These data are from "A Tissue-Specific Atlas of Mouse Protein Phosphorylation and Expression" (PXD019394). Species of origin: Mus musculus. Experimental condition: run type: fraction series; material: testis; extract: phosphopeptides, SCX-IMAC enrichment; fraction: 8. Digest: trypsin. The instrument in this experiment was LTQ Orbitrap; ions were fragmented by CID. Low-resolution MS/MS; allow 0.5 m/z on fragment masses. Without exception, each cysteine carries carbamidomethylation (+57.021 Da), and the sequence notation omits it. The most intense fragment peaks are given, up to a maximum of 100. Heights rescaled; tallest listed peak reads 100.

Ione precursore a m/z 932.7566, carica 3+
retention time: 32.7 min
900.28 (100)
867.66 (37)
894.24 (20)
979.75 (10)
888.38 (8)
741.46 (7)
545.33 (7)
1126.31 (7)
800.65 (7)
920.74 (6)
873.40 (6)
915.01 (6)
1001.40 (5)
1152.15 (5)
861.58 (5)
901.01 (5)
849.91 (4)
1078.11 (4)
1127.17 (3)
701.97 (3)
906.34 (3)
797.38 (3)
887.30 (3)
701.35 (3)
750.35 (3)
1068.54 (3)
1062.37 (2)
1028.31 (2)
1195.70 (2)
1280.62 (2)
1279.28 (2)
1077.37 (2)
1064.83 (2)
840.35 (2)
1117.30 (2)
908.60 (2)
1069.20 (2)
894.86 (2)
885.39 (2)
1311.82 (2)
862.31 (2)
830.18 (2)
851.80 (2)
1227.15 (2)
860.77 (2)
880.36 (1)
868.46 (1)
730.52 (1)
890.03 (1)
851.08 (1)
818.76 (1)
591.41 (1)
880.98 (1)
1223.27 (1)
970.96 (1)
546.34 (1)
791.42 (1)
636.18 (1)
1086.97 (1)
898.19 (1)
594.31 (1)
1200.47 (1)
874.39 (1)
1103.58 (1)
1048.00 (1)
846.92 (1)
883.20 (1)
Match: TGTFSPQRGS[Phospho]PTPSPRPGS[Phospho]PVPGSER
P(correct): 0.40
Other candidates: TGTFSPQRGSPT[Phospho]PSPRPGS[Phospho]PVPGSER - 0.40
These differ only in where the modification sits.
Neutral mass: 2795.248 Da
Peak annotations (best match):
545.33	y5
1062.37	y10
750.35	y14++
1152.15	y21++
1195.70	y22++
1001.40	b10-H3PO4
1280.62	b12-NH3
979.75	b19-H3PO4++
867.66	b17-H3PO4++ or b16++
900.28	p-H3PO4+++
546.34	y5 13C